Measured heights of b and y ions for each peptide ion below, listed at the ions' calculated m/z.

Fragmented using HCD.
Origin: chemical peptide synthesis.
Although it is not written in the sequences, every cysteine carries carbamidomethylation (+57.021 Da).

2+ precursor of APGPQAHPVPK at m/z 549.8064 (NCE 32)
147.113	6 <y1>
169.097	7 <b2>
226.119	4 <b3>
244.166	100 <y2>
323.171	1 <b4>
330.167	1 <b7^2+>
343.234	1 <y3>
428.227	5 <b9^2+>
437.251	10 <y8^2+>
440.287	10 <y4>
451.230	3 <b5>
465.761	17 <y9^2+>
476.754	1 <b10^2+>
514.288	37 <y10^2+>
522.267	3 <b6>
577.346	3 <y5>
648.383	3 <y6>
659.326	17 <b7>
756.379	4 <b8>
776.441	2 <y7>
855.447	45 <b9>
873.494	5 <y8>
930.516	18 <y9>
1027.568	1 <y10>

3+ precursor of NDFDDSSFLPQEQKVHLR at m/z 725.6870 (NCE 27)
175.119	5 <y1>
230.077	65 <b2>
288.203	3 <y2>
377.146	30 <b3>
390.746	1 <y6^2+>
425.262	11 <y3>
455.267	1 <y7^2+>
492.173	7 <b4>
519.296	2 <y8^2+>
524.330	6 <y4>
567.823	99 <y9^2+>
607.199	3 <b5>
624.365	27 <y10^2+>
652.425	3 <y5>
694.231	2 <b6>
697.899	27 <y11^2+>
741.415	41 <y12^2+>
780.484	6 <y6>
784.931	49 <y13^2+>
842.444	52 <y14^2+>
899.958	100 <y15^2+>
909.526	4 <y7>
928.332	1 <b8>
973.492	91 <y16^2+>
1031.005	12 <y17^2+>
1041.416	2 <b9>
1134.638	42 <y9>
1247.722	4 <y10>
1394.790	1 <y11>

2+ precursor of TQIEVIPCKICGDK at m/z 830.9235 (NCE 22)
147.113	2 <y1>
230.114	27 <b2>
319.161	2 <y3>
343.198	12 <b3>
472.240	15 <b4>
479.192	6 <y4>
571.309	38 <b5>
659.828	7 <y11^2+>
684.393	19 <b6>
716.370	24 <y12^2+>
977.454	100 <y8>
1090.538	25 <y9>
1182.655	3 <b10>
1189.607	11 <y10>
1318.649	14 <y11>
1431.733	10 <y12>

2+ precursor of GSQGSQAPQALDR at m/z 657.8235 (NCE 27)
145.061	2 <b2>
175.119	6 <y1>
273.119	6 <b3>
290.146	12 <y2>
330.141	8 <b4>
350.193	2 <y6^2+>
403.230	8 <y3>
417.173	6 <b5>
449.741	1 <y8^2+>
474.267	9 <y4>
493.257	1 <y9^2+>
521.767	1 <y10^2+>
545.231	4 <b6>
585.797	12 <y11^2+>
602.326	3 <y5>
616.269	13 <b7>
629.313	2 <y12^2+>
699.378	100 <y6>
713.321	1 <b8>
770.416	43 <y7>
841.380	2 <b9>
898.474	21 <y8>
912.417	2 <b10>
985.506	15 <y9>
1025.501	5 <b11>
1042.528	34 <y10>
1140.528	1 <b12>
1170.586	1 <y11>

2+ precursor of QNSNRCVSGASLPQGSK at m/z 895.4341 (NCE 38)
147.113	9 <y1>
234.145	13 <y2>
291.166	36 <y3>
419.225	4 <y4>
516.278	100 <y5>
537.741	4 <b10^2+>
716.394	3 <y7>
1074.474	5 <b10>
1161.507	18 <b11>
1274.591	30 <b12>

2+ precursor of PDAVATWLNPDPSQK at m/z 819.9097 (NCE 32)
147.113	8 <y1>
213.087	35 <b2>
275.171	5 <y2>
284.124	88 <b3>
362.203	4 <y3>
383.193	29 <b4>
454.230	18 <b5>
459.256	100 <y4>
555.277	9 <b6>
574.283	4 <y5>
671.336	45 <y6>
741.357	6 <b7>
785.379	29 <y7>
854.441	3 <b8>
898.463	23 <y8>
968.484	4 <b9>
1084.542	21 <y9>
1185.590	25 <y10>
1256.627	29 <y11>
1355.695	5 <y12>
1426.733	3 <y13>
1541.759	3 <y14>